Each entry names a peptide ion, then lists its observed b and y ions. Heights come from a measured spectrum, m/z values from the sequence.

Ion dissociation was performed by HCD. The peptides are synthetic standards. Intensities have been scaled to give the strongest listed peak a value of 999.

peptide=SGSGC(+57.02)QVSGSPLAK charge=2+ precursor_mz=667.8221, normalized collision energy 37
145.061	240	b2
147.113	160	y1
218.150	410	y2
232.093	140	b3
331.234	70	y3
428.287	949	y4
449.145	70	b5
515.319	130	y5
523.769	20	y10++
572.340	260	y6
577.203	50	b6
659.372	999	y7
676.272	40	b7
758.441	490	y8
886.499	140	y9
1046.530	60	y10
1103.551	50	y11
1190.583	10	y12

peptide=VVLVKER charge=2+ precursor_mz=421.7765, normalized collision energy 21
175.119	40	y1
199.144	440	b2
304.162	40	y2
312.228	150	b3
322.708	759	y5++
372.242	320	y6++
411.297	30	b4
432.257	210	y3
531.325	320	y4
644.409	999	y5
668.434	20	b6
743.477	50	y6

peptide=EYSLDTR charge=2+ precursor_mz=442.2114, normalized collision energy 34
175.119	191	y1
252.642	5	y4++
276.167	999	y2
293.113	15	b2
296.158	4	y5++
380.145	3	b3
391.194	404	y3
504.278	118	y4
591.310	501	y5
754.373	34	y6

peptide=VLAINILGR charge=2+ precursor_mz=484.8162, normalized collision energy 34
175.119	107	y1
213.160	340	b2
232.140	53	y2
284.197	139	b3
343.221	6	y6++
345.224	102	y3
458.309	84	y4
511.324	6	b5
572.352	399	y5
685.436	281	y6
756.473	999	y7
869.557	165	y8

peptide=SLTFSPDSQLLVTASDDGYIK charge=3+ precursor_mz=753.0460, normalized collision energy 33
147.113	999	y1
201.123	937	b2
260.197	377	y2
302.171	178	b3
480.282	162	y4
748.351	207	b7
797.368	236	y7
868.405	287	y8
963.442	202	b9
969.452	387	y9
1068.521	340	y10

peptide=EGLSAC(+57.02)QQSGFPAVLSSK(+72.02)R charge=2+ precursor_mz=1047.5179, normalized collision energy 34
175.119	435	y1
187.071	145	b2
462.267	124	y3
549.299	289	y4
662.383	350	y5
761.452	142	y6
832.489	65	y7
929.541	999	y8
1076.610	151	y9
1133.631	357	y10
1220.663	533	y11
1348.722	310	y12
1476.781	144	y13

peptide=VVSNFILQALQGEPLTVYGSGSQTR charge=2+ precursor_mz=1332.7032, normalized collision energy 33
175.119	106	y1
199.144	48	b2
276.167	33	y2
400.219	46	b4
547.287	247	b5
548.279	142	y5
635.311	64	y6
660.372	81	b6
692.332	253	y7
773.456	49	b7
855.396	399	y8
901.514	38	b8
954.464	133	y9
972.551	107	b9
1055.512	181	y10
1265.648	999	y12
1394.691	115	y13
1451.713	576	y14
1579.771	287	y15
1692.855	248	y16
1763.892	204	y17
1891.951	56	y18

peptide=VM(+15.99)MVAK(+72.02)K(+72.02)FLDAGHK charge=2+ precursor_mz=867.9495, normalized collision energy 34
147.113	999	y1
247.111	437	b2
378.152	662	b3
412.230	389	y4
477.220	177	b4
527.257	276	y5
640.341	318	y6
787.410	527	y7
794.897	212	b13++
948.489	563	b7
987.526	751	y8
1187.642	267	y9
1258.679	626	y10
1357.747	440	y11

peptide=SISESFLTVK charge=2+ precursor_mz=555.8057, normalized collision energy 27
147.113	40	y1
201.123	290	b2
246.181	10	y2
288.155	30	b3
347.229	50	y3
455.748	20	y8++
460.313	20	y4
512.290	10	y9++
607.381	30	y5
694.413	140	y6
823.456	80	y7
910.488	999	y8

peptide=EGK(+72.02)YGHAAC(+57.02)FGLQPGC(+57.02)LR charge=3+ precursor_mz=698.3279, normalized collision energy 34
175.119	999	y1
187.071	72	b2
288.203	371	y2
387.187	494	b3
505.255	161	y4
744.331	286	b6
815.368	409	b7
886.405	412	b8
900.472	424	y8
1250.526	168	b11